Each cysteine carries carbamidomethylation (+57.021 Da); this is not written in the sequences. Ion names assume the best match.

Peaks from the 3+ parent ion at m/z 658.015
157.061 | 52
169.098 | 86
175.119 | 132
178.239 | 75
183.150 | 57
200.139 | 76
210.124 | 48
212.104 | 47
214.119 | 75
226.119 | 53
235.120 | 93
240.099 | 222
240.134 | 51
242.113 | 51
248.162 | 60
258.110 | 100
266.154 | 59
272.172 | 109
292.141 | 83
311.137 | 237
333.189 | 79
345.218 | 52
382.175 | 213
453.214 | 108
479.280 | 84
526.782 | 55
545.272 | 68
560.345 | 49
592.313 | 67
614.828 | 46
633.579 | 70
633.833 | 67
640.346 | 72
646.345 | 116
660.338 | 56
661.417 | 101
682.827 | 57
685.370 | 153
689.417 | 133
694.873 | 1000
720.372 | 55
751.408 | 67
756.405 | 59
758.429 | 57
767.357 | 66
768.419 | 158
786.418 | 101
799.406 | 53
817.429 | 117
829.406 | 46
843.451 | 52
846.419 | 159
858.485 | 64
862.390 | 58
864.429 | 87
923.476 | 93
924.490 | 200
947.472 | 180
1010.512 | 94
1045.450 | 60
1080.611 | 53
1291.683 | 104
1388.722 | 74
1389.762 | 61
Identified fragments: {"169.098": "internal PA", "175.119": "y1", "214.119": "internal AAA", "240.099": "b2-18", "258.110": "b2", "266.154": "internal PPA", "311.137": "b3-18", "382.175": "b4-18", "453.214": "b5-18", "646.345": "y12^2", "685.370": "y6", "694.873": "y13^2", "751.408": "y14^2", "768.419": "y7-18", "786.418": "y7", "923.476": "y8", "1010.512": "y9", "1291.683": "y12", "1388.722": "y13"}
Call: EQAAALPPALSHTPEVQGR
Assignment confidence: 99%
Modifications: none; Calculated monoisotopic mass: 1971.0174 Da; Bonds covered: 9 of 18; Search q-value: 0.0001; From protein: Spectrin beta chain (Sptbn2, Q68FG2); Observed mass: 1971.023 Da

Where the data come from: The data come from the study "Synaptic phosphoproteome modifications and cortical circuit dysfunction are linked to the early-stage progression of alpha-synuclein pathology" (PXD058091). Sample: Mus musculus. Protein digestion was performed with trypsin. Instrument = Orbitrap Fusion Lumos; fragmentation = HCD.